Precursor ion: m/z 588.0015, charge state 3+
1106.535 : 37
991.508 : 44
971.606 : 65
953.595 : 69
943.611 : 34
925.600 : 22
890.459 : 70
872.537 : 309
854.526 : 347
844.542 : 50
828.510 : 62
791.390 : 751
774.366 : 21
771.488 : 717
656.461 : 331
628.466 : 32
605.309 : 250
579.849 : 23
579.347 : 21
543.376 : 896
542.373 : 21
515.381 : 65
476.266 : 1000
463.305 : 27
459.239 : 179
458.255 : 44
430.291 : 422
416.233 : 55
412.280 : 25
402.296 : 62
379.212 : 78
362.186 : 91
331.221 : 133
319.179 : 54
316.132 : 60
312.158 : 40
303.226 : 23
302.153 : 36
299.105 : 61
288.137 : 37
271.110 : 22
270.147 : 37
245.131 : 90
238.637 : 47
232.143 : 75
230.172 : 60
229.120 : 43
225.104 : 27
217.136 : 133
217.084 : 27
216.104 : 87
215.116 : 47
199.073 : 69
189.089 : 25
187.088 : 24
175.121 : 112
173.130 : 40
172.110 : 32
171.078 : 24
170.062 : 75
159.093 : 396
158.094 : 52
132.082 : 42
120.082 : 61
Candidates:
1. [TMT6plex]-TVLIDTVWEPFGR (0.99)
Bonds covered: 12 of 12 | Organism: Desulfitobacterium hafniense | Precursor neutral mass: 1760.983 Da
Peak identities:
1106.535 : 37 y9
991.508 : 44 y8
971.606 : 65 b7
953.595 : 69 b7-H2O
943.611 : 34 a7
925.600 : 22 ?
890.459 : 70 y7
872.537 : 309 b6
854.526 : 347 b6-H2O
844.542 : 50 a6
828.510 : 62 ?
791.390 : 751 y6
774.366 : 21 y6-NH3
771.488 : 717 b5
656.461 : 331 b4
628.466 : 32 a4
605.309 : 250 y5
579.849 : 23 ?
579.347 : 21 ?
543.376 : 896 b3
542.373 : 21 ?
515.381 : 65 a3
476.266 : 1000 y4
463.305 : 27 ?
459.239 : 179 y4-NH3
458.255 : 44 y4-H2O
430.291 : 422 b2
416.233 : 55 ?
412.280 : 25 b2-H2O
402.296 : 62 a2
379.212 : 78 y3
362.186 : 91 y3-NH3
331.221 : 133 b1
319.179 : 54 ?
316.132 : 60 internal-WE
312.158 : 40 ?
303.226 : 23 a1
302.153 : 36 internal-PFG
299.105 : 61 ?
288.137 : 37 internal-WE-CO
271.110 : 22 ?
270.147 : 37 ?
245.131 : 90 internal-PF
238.637 : 47 y4++
232.143 : 75 y2
230.172 : 60 cleaved tag
229.120 : 43 internal-ID
225.104 : 27 ?
217.136 : 133 internal-PF-CO
217.084 : 27 internal-DT
216.104 : 87 ?
215.116 : 47 y2-NH3
199.073 : 69 internal-DT-H2O
189.089 : 25 internal-DT-CO
187.088 : 24 ?
175.121 : 112 y1
173.130 : 40 ?
172.110 : 32 ?
171.078 : 24 ?
170.062 : 75 ?
159.093 : 396 imm. W
158.094 : 52 y1-NH3
132.082 : 42 ?
120.082 : 61 imm. F

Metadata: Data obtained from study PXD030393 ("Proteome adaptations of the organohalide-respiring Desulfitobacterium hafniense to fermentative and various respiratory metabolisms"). Taxonomy: Desulfitobacterium hafniense DCB-2. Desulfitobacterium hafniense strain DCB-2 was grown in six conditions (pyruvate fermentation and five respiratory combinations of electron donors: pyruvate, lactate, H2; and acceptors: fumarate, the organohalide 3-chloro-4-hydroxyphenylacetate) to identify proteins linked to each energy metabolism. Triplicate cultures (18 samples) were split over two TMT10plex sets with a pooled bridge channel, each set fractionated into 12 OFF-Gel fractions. Experimental condition: strain: DCB-2; material: cells; extract: OFF-Gel peptide fraction; fraction: 02. Digestion: trypsin. Fragment spectra were generated by HCD and measured on Orbitrap Fusion Lumos.